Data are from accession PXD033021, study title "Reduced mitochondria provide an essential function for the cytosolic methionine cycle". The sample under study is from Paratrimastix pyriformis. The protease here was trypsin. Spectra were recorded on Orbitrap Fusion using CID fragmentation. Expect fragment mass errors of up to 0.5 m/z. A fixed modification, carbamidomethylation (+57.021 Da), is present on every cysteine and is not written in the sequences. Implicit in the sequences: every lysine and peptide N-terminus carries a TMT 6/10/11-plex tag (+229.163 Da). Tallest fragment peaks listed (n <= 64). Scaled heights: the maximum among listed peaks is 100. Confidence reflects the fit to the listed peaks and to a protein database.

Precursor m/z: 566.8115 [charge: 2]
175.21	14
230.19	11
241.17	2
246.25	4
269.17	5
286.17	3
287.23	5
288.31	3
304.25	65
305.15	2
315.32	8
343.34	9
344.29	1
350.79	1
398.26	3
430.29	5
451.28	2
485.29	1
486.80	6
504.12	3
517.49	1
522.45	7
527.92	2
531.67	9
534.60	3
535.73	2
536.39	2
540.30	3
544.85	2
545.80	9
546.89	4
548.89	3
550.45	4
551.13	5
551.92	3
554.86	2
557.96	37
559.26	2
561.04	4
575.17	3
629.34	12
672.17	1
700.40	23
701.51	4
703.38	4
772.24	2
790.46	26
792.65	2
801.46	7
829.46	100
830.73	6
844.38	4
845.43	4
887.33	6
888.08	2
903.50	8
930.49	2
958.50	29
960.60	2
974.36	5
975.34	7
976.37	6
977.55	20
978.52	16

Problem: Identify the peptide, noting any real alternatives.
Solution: LSQAAEER 0.99

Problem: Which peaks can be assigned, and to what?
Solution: b6 829.46, y2 304.25, precursor-H2O++ 557.96, b7 958.50, y7 790.46, b5 700.40, y1 175.21, b4 629.34, b1 343.34, a1 315.32, a6 801.46, y2-NH3 287.23, b2 430.29, y6 703.38, b5 isotope 701.51, y2-H2O 286.17, y4 504.12, y5 575.17, b3-H2O 540.30, a7 930.49

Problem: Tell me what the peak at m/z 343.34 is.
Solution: Ion b1 is the peak at m/z 343.34: the first residue (L), charge 1+.

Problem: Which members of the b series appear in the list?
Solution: b1, b2, b4, b5, b6 and b7.

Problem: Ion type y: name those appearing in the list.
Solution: y1, y2, y4, y5, y6 and y7.